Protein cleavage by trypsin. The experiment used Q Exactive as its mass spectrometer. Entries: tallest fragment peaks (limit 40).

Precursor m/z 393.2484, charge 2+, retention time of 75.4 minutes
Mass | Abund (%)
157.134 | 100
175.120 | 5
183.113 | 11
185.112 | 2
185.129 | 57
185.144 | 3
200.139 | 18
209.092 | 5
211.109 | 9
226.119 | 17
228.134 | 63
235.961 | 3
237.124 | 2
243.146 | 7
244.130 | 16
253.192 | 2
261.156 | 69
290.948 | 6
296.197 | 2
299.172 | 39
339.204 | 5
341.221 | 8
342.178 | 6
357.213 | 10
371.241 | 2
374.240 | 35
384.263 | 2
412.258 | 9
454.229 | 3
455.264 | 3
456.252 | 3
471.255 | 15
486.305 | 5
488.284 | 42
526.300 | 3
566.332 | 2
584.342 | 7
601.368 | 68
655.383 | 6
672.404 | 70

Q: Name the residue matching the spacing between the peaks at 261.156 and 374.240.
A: The difference is 113.084, which corresponds to leucine or isoleucine (L/I), residue mass 113.084.

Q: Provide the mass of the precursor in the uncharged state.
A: The calculation (m/z − 1.00728) × 2 returns 784.482 Da.

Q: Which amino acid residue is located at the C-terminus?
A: K (lysine).

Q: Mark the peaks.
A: y2 (261.156); y3 (374.240); y4 (488.284); y5 (601.368); y6 (672.404); b2 (185.129); b4 (412.258); y2-H2O (243.146); y2-NH3 (244.130); y3-NH3 (357.213); y4-NH3 (471.255); y5-NH3 (584.342); y6-NH3 (655.383); a2 (157.134); a4 (384.263); LN-CO internal (200.139); LN internal (228.134); ALN internal (299.172); LNL internal (341.221); NLN internal (342.178); LNLN internal (455.264)

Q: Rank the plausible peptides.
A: LALNLNK - 99%

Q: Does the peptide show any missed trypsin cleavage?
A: None were missed.

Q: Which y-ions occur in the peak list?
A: y2, y3, y4, y5 and y6.

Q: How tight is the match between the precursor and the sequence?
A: The expected m/z is 393.2476, making the error +2.0 ppm.

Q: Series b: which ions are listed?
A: b2 and b4.